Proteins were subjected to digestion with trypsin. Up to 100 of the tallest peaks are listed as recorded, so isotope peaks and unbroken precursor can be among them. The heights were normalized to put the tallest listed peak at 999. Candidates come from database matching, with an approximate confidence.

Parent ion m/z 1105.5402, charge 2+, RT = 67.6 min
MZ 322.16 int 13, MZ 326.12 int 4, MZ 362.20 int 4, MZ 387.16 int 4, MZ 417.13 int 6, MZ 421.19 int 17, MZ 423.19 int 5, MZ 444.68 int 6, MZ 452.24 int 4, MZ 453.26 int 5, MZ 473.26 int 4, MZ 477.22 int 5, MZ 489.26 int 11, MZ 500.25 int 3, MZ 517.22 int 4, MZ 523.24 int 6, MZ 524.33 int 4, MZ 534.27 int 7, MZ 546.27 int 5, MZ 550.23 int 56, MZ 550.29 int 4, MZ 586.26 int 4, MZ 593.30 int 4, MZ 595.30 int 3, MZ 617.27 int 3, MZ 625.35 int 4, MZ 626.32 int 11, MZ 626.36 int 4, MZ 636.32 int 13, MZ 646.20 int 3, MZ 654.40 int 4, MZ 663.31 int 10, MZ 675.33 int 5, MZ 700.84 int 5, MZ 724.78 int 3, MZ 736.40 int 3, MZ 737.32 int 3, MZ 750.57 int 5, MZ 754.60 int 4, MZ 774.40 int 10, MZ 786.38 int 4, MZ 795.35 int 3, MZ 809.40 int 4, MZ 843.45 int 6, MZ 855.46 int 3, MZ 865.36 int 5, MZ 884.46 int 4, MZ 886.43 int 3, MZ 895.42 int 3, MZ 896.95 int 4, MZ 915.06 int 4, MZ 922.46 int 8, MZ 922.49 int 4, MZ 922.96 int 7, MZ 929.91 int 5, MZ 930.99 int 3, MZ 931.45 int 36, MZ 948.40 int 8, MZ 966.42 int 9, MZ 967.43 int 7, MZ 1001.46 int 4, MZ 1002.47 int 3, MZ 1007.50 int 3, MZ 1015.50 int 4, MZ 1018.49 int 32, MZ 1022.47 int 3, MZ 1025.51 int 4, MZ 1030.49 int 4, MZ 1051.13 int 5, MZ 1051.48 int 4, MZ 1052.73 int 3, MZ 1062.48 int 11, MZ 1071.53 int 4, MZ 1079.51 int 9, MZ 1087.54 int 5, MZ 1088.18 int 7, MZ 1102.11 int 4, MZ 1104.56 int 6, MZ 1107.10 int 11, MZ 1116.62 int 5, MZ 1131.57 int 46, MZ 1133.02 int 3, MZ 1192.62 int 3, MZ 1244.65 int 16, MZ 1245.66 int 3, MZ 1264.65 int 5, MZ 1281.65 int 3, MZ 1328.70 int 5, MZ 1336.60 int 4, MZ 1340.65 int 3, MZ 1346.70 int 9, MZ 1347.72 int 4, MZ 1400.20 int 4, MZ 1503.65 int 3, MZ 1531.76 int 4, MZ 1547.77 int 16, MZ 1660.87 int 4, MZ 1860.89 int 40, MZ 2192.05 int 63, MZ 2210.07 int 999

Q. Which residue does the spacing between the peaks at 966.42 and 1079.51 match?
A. Observed difference: 113.09. Matching residue: leucine or isoleucine (L/I). Residue mass: 113.08.

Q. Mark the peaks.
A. {"322.16": "a2", "421.19": "b3", "489.26": "y3", "500.25": "int. WAEI", "550.23": "b4", "626.32": "y4", "663.31": "b5", "865.36": "b7", "886.43": "y15-H2O^2", "922.46": "y16-NH3^2", "922.96": "y16-NH3^2 isotope", "931.45": "y7", "948.40": "b8-H2O", "966.42": "b8", "967.43": "b8 isotope", "1001.46": "y8-NH3", "1002.47": "y8-NH3 isotope", "1015.50": "y17-NH3^2", "1018.49": "y8", "1079.51": "b9", "1131.57": "y9", "1244.65": "y10", "1245.66": "y10 isotope", "1328.70": "y11-NH3", "1547.77": "y13", "1660.87": "y14", "1860.89": "y16", "2210.07": "prec"}

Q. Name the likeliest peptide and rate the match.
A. {"YWAEISDTIISGTFHQWR": "99%"}

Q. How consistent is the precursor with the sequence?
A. With a calculated m/z of 1105.5369, the error comes to +3.0 ppm.

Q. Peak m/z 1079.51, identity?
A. m/z 1079.51: b9, the first 9 residues (YWAEISDTI), charge 1+.

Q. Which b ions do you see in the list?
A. b3, b4, b5, b7, b8 and b9.